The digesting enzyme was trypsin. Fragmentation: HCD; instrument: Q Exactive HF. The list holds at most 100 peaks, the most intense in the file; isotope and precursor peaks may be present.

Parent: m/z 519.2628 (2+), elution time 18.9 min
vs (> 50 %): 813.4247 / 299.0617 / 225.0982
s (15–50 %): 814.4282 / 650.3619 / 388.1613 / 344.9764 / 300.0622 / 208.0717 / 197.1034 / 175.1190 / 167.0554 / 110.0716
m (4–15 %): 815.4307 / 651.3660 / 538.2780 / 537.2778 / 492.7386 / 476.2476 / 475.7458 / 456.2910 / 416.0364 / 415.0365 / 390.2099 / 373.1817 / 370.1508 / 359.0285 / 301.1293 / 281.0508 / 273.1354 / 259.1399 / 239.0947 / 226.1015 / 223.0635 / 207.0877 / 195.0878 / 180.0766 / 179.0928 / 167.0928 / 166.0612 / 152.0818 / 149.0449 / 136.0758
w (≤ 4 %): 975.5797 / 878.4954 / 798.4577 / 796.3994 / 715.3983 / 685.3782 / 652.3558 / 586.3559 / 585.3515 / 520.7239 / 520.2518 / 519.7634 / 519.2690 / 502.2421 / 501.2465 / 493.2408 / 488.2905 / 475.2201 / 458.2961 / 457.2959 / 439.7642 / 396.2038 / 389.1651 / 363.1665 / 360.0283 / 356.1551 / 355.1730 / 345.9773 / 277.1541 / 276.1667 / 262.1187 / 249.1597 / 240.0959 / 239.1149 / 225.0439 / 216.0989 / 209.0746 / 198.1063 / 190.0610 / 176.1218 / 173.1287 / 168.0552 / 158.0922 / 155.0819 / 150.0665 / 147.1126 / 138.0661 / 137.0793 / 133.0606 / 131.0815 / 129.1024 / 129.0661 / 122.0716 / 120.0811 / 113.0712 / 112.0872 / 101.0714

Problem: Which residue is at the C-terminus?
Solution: Arginine [R].

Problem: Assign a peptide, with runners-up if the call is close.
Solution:
- SHYLFNTR (99%)

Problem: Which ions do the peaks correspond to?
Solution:
110.07 imm. H
112.09 imm. R-17
120.08 imm. F
136.08 imm. Y
137.08 imm. Y+i
158.09 y1-17
175.12 y1
176.12 y1+i
197.10 a2
198.11 a2+i
207.09 b2-18
216.10 int(NT)
225.10 b2
226.10 b2+i
249.16 int(YL-28)
259.14 y2-17
262.12 int(FN)
273.14 int(HY-28)
276.17 y2
277.15 int(YL)
301.13 int(HY)
363.17 int(FNT)
370.15 b3-18
373.18 y3-17
388.16 b3
389.17 b3+i
390.21 y3
475.75 y7^2
476.25 int(LFNT)
501.25 b4
519.27 y4-18
537.28 y4
538.28 y4+i
650.36 y5
651.37 y5+i
796.40 y6-17
813.42 y6
814.43 y6+i
815.43 y6+2i

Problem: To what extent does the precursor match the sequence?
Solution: The calculated m/z equals 519.2618; accordingly, the error equals +1.9 ppm.

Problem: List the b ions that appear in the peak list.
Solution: b2, b3 and b4.